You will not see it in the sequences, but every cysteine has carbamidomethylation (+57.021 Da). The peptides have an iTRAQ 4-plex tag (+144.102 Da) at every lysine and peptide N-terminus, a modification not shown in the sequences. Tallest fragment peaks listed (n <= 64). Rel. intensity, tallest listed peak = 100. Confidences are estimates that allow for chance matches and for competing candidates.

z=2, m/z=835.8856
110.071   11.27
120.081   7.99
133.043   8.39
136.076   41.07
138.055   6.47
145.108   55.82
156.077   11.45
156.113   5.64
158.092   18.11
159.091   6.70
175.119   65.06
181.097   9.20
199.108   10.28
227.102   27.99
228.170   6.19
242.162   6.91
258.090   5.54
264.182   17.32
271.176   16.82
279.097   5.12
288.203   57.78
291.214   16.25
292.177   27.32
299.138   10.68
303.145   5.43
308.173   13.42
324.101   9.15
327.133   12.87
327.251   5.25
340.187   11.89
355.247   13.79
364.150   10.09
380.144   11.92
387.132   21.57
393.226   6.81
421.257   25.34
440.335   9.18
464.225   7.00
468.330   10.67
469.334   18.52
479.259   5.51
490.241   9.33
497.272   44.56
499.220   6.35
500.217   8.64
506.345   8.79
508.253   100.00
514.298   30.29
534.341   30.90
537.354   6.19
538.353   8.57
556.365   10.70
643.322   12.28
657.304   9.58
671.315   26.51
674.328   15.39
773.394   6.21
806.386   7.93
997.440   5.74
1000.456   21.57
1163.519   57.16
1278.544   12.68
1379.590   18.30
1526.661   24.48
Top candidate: FTDYYYCPELR 99%
Elemental formula: C75[13C]3H107N16[15N]O22S; Monoisotopic mass: 1669.7568 Da; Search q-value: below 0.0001; Protein: Kelch-like protein 10 (Klhl10, Q9D5V2); Position in protein: 147-157; Organism: Mus musculus; Order not shown by the fragments: P8-E9
Interpreted peaks: 175.12 -> y1 +R, 288.20 -> y2 +L, 514.30 -> y4 +PE, 674.33 -> y5 +C, 1000.46 -> y7 +YY, 1163.52 -> y8 +Y, 1278.54 -> y9 +D, 1379.59 -> y10 +T, 292.18 -> b1 +F, 393.23 -> b2 +T, 508.25 -> b3 +D, 671.32 -> b4 +Y, 997.44 -> b6 +YY, 158.09 -> y1-NH3, 271.18 -> y2-NH3, 497.27 -> y4-NH3, 657.30 -> y5-NH3, 490.24 -> b3-H2O, 264.18 -> a1, 643.32 -> a4, 199.11 -> PE-CO internal, 227.10 -> PE internal, 258.09 -> CP internal, 279.10 -> DY internal, 299.14 -> YY-CO internal, 324.10 -> YC internal, 327.13 -> YY internal, 340.19 -> PEL internal, 380.14 -> TDY internal, 387.13 -> CPE internal, 500.22 -> CPEL internal, 120.08 -> immonium F, 133.04 -> immonium C(cam), 136.08 -> immonium Y, 145.11 -> intact tag

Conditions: Species of origin: Mus musculus. Experimental condition: material: sperm; itraq mix: Cmtm4 knockout and wild type. Digestion of the proteins employed trypsin. Source instrument: Q Exactive.